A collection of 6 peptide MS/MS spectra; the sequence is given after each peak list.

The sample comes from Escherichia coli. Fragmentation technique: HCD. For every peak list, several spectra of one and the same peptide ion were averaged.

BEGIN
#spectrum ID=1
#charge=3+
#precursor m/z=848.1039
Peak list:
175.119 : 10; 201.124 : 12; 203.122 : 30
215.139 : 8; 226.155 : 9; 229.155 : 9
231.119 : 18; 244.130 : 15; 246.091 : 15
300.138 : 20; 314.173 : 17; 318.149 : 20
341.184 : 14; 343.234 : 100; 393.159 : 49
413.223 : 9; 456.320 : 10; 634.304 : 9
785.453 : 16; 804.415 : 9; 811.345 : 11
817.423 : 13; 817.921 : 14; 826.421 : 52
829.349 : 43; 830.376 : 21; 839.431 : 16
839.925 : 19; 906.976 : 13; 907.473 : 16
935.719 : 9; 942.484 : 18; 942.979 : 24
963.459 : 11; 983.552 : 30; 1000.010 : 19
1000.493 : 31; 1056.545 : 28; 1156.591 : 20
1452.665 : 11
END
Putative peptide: VMSILDAGETGKYGHPTPTQVNVK
Confidence in the match: 90%
Theoretical neutral mass: 2541.2897 Da
Intensity explained: 35%
Protein: Hydroxylamine reductase (hcp, P75825)
Ions assigned: 203.122 (a2); 983.552 (y9); 1056.545 (y20^2); 942.979 (y18^2 isotope); 1156.591 (y22^2); 300.138 (b3-18); 318.149 (b3); 1000.010 (y19^2); 942.484 (y18^2); 231.119 (b2); 907.473 (y17^2 isotope); 785.453 (y7); 906.976 (y17^2); 229.155 (y2-17); 413.223 (b4-18)

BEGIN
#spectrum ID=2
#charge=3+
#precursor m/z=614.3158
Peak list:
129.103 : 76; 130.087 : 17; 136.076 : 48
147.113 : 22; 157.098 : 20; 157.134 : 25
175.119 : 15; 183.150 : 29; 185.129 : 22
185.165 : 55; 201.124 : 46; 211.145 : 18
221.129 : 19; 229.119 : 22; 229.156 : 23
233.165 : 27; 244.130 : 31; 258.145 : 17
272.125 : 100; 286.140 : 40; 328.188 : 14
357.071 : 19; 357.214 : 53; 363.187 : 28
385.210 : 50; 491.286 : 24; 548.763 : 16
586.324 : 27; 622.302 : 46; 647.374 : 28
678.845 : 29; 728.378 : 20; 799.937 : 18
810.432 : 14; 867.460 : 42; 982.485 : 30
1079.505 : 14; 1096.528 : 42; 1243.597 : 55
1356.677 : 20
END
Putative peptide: VGDIVIF(+0.98)NDGYGVKSEK
Confidence in the match: 99%
Theoretical neutral mass: 1839.9254 Da
Intensity explained: 63%
Protein: Co-chaperonin GroES (groES, P0A6F9)
Ions assigned: 272.125 (b3); 129.103 (a2); 357.214 (a4); 385.210 (b4); 136.076 (imm. Y); 201.124 (internal-DI-28); 867.460 (y8); 1096.528 (y10); 286.140 (internal-GDI); 244.130 (a3); 982.485 (y9); 647.374 (y6); 363.187 (y3); 491.286 (y4); 229.119 (internal-DI); 147.113 (y1); 157.098 (b2); 130.087 (y1-17); 258.145 (y2-18); 548.763 (y10^2); 1079.505 (y10-17); 810.432 (y7); 328.188 (internal-DIV)

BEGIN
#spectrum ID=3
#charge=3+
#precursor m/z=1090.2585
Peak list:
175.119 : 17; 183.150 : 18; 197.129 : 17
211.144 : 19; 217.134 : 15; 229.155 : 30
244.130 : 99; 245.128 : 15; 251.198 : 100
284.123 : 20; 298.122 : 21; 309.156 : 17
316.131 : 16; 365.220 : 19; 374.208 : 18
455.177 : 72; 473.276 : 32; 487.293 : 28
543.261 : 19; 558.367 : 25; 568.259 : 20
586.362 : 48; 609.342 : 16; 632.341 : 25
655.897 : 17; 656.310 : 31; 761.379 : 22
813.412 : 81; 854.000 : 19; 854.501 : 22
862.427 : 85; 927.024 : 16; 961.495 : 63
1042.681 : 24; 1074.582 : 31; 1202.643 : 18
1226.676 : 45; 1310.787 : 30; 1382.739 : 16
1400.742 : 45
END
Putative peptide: KVDIKPFAIQGLPM(+15.99)SVQPTQLVTETLNER
Confidence in the match: 90%
Theoretical neutral mass: 3267.7537 Da
Intensity explained: 32%
Protein: Chromosome partition protein MukB (mukB, P22523)
Ions assigned: 862.427 (y7); 961.495 (y8); 1400.742 (y12); 656.310 (internal-PM(+15.99)SVQP); 1074.582 (y9); 1310.787 (b12); 632.341 (y5); 761.379 (y6); 211.144 (b2-17); 1202.643 (y10); 175.119 (y1); 655.897 (b12^2); 1382.739 (y12-18)

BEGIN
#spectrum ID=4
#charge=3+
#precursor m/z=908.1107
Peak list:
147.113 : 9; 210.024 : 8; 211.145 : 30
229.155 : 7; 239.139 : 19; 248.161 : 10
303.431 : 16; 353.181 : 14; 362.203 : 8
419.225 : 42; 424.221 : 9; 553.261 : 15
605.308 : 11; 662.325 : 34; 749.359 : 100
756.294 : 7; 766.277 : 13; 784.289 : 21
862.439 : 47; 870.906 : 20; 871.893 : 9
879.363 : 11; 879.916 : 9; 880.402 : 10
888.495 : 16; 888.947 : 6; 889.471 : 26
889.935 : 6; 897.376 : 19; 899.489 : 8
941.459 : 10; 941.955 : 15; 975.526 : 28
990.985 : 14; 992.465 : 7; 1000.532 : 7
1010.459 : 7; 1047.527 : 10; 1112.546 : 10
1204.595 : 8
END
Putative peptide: VAS(+56.03)ISLPTSC(+57.02)ASAGTQC(+57.02)LISGWGNTK
Confidence in the match: 90%
Theoretical neutral mass: 2721.3102 Da
Intensity explained: 47%
Ions assigned: 749.359 (y7); 862.439 (y8); 419.225 (y4); 662.325 (y6); 211.145 (internal-LP); 975.526 (y9); 605.308 (y5); 248.161 (y2); 147.113 (y1); 362.203 (y3)

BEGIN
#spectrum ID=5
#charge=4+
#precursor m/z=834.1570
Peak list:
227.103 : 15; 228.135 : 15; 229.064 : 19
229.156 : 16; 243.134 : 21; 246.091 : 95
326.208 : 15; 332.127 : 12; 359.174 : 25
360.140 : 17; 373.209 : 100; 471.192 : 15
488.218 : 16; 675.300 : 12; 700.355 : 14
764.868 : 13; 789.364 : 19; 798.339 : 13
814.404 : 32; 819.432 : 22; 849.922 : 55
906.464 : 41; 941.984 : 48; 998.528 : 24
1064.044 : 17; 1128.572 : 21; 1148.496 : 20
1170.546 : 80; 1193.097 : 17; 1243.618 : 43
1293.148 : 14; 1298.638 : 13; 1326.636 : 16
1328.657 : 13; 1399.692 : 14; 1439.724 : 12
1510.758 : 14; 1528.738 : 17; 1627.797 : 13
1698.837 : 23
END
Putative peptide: MNLEMAVTEEMLAIAVETKPHFC(+57.02)CLVPEK
Confidence in the match: 90%
Theoretical neutral mass: 3332.5987 Da
Intensity explained: 37%
Protein: Pyridoxine 5'-phosphate synthase (pdxJ, P0A794)
Ions assigned: 373.209 (y3); 246.091 (b2); 1243.618 (b22^2); 359.174 (b3); 1148.496 (b10); 789.364 (b7); 229.064 (b2-17); 360.140 (internal-TEE); 488.218 (b4); 471.192 (b4-17); 332.127 (internal-EMA)

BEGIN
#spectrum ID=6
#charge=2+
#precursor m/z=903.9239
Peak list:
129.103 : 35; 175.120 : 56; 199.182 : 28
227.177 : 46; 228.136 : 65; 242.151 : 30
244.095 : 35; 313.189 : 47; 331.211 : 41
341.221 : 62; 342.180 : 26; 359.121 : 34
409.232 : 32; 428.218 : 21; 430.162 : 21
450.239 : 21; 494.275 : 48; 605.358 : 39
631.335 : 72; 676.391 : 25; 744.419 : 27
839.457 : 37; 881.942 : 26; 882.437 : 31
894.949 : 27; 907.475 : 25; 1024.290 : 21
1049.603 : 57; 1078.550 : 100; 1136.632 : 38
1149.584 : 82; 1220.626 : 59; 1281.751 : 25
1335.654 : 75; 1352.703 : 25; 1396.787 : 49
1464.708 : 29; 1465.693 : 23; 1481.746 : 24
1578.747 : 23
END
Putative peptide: AINE(+43.99)DAAGNYIHYGVR
Confidence in the match: 99%
Theoretical neutral mass: 1805.8333 Da
Intensity explained: 35%
Protein: Transketolase 1 (tktA, P27302)
Ions assigned: 1078.550 (y9); 1149.584 (y10); 1335.654 (y12); 631.335 (y5); 1220.626 (y11); 175.120 (y1); 494.275 (y4); 331.211 (y3); 744.419 (y6)